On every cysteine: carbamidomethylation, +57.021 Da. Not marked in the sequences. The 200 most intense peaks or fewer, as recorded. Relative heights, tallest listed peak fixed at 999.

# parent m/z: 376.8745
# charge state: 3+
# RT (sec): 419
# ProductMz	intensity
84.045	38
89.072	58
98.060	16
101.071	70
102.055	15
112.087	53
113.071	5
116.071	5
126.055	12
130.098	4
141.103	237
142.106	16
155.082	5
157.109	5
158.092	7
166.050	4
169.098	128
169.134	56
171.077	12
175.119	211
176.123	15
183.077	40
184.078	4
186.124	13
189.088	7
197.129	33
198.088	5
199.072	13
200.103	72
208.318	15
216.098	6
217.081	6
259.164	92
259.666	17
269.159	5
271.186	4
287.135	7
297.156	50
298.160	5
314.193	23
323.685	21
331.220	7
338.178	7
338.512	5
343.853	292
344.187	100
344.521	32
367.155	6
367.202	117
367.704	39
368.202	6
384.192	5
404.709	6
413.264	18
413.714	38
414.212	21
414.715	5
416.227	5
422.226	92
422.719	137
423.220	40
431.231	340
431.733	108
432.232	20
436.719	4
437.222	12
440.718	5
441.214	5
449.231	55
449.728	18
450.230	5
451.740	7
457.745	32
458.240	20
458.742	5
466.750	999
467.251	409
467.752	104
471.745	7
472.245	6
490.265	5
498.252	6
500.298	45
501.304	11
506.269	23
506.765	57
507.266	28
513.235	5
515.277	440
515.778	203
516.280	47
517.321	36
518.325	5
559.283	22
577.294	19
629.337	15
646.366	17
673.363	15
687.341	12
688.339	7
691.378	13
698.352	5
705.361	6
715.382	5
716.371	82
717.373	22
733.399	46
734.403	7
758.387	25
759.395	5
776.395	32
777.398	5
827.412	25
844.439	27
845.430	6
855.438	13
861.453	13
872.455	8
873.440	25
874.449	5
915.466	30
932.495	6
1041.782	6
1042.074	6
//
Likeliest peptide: VPAQSESVRR (prob. 99%)
Mods: none; Monoisotopic mass: 1127.6047 Da; Bond coverage: 8 of 9; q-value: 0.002; Source protein: Vasodilator-stimulated phosphoprotein (VASP, P50552); Protein positions: 299-308; Measured neutral mass: 1127.602 Da; Order not fixed by the main ion series: S7-V8
Peak assignments: 84.045 [Imm-E-H2O], 101.071 [Imm-Q], 102.055 [Imm-E], 112.087 [Imm-R-NH3], 141.103 [internal PA-CO], 142.106 [internal PA-CO+i], 157.109 [y1-H2O], 158.092 [y1-NH3], 169.098 [internal PA], 169.134 [a2], 175.119 [y1], 176.123 [y1+i], 189.088 [internal SE-CO], 197.129 [b2], 198.088 [internal QS-H2O], 199.072 [internal SE-H2O], 200.103 [internal AQ], 216.098 [internal QS], 217.081 [internal SE], 259.164 [y4²⁺], 259.666 [y4²⁺+i], 287.135 [internal AQS], 297.156 [internal PAQ], 298.160 [internal PAQ+i], 314.193 [y2-NH3], 323.685 [y5²⁺], 331.220 [y2], 343.853 [y9³⁺], 344.187 [y9³⁺+i], 344.521 [y9³⁺+2i], 367.202 [y6²⁺], 367.704 [y6²⁺+i], 413.264 [y3-NH3], 422.226 [y7-H2O²⁺], 422.719 [y7-NH3²⁺], 423.220 [y7-NH3²⁺+i], 431.231 [y7²⁺], 431.733 [y7²⁺+i], 432.232 [y7²⁺+2i], 457.745 [y8-H2O²⁺], 458.240 [y8-NH3²⁺], 458.742 [y8-NH3²⁺+i], 466.750 [y8²⁺], 467.251 [y8²⁺+i], 467.752 [y8²⁺+2i], 500.298 [y4-NH3], 501.304 [y4-NH3+i], 506.269 [y9-H2O²⁺], 506.765 [y9-NH3²⁺], 507.266 [y9-NH3²⁺+i], 513.235 [internal PAQSE], 515.277 [y9²⁺], 515.778 [y9²⁺+i], 516.280 [y9²⁺+2i], 517.321 [y4], 518.325 [y4+i], 629.337 [y5-NH3], 646.366 [y5], 715.382 [y6-H2O], 716.371 [y6-NH3], 717.373 [y6-NH3+i], 733.399 [y6], 734.403 [y6+i], 861.453 [y7], 915.466 [y8-NH3], 932.495 [y8]

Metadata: The sample comes from Homo sapiens. Sample details: strain: HEK293; material: immunoprecipitated Myc-VASP gel band; genotype: overexpression of Myc-tagged human VASP; treatment: MG-132; dose: 10 µM; time: 1 h; extract: Myc immunoprecipitation. Proteolytic enzyme: trypsin. The instrument was Q Exactive HF, and the fragmentation method was HCD.